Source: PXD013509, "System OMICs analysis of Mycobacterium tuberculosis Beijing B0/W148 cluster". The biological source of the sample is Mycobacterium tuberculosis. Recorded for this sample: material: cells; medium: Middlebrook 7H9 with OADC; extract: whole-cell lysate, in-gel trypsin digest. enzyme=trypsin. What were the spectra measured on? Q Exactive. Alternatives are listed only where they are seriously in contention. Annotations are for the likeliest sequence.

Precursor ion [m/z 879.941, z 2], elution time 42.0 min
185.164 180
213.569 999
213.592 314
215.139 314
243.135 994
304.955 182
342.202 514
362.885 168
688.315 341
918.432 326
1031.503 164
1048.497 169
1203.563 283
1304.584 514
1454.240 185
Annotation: 215.139 is a2; 243.135 is b2; 342.202 is b3; 688.315 is y6; 918.432 is y8; 1031.503 is y9; 1203.563 is y11; 1304.584 is y12
Likeliest peptide: IEVITGDITEPDTAER 0.90
Modified residues: none
Elemental formula: C74H123N19O30
Bonds covered: 7 of 15
Protein match: Phenolphthiocerol/phthiocerol polyketide synthase subunit C (ppsC, P96202)
Location: 1855-1870
Organism: Mycobacterium tuberculosis
Measured neutral mass: 1757.867 Da
Residues the ladder does not order: I1-E2, G6-D7, T9-E10, P11-R16